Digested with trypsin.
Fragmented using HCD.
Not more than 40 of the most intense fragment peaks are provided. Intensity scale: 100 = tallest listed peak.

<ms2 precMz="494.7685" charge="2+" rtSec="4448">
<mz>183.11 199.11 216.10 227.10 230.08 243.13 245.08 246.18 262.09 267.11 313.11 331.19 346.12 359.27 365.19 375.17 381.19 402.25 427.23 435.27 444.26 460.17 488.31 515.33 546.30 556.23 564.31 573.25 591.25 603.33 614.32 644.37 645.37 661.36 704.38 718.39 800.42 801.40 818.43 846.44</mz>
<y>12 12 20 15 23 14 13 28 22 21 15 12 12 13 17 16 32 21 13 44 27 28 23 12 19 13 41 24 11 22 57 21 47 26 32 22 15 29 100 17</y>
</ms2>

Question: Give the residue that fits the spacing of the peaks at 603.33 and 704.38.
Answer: Subtraction gives 101.05, which matches the residue mass of threonine (T) (101.05).

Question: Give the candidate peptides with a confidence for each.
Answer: GINTDELVK (confidence 0.99)

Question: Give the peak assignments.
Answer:
m/z 246.18: y2 +VK
m/z 359.27: y3 +L
m/z 488.31: y4 +E
m/z 603.33: y5 +D
m/z 704.38: y6 +T
m/z 818.43: y7 +N
m/z 800.42: y7-H2O
m/z 801.40: y7-NH3
m/z 346.12: internal TDE
m/z 460.17: internal NTDE
Looks chimeric with: QVHQDGTGPEIFR, 3+, precursor 495.25. Ions: b3 365.19, y3 435.27, y4 564.31, y5 661.36, y6 718.39